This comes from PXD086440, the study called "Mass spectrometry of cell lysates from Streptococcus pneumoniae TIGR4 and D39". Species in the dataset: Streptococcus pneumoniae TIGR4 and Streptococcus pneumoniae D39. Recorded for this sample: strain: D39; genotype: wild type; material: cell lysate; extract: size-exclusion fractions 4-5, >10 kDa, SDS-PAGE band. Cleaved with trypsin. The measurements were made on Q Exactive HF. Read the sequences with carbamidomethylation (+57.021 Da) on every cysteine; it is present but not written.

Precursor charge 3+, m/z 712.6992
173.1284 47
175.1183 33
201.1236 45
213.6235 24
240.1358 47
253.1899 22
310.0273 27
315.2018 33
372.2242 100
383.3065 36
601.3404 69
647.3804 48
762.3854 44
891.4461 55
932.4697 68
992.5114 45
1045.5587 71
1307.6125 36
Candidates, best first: {"VTGLSDKQSDLTEDFKGPAK": 0.90}
Modified residues: none
Elemental formula: C92H150N24O34
Error: +0.5 ppm
Intensity explained: 49%
Protein: Glycine--tRNA ligase beta subunit (glyS, Q04JM8)
Annotation: y4 372.22; y8 891.45; y6 647.38; a2 173.13; b3-18 240.14; y9 992.51; b2 201.12; y3 315.20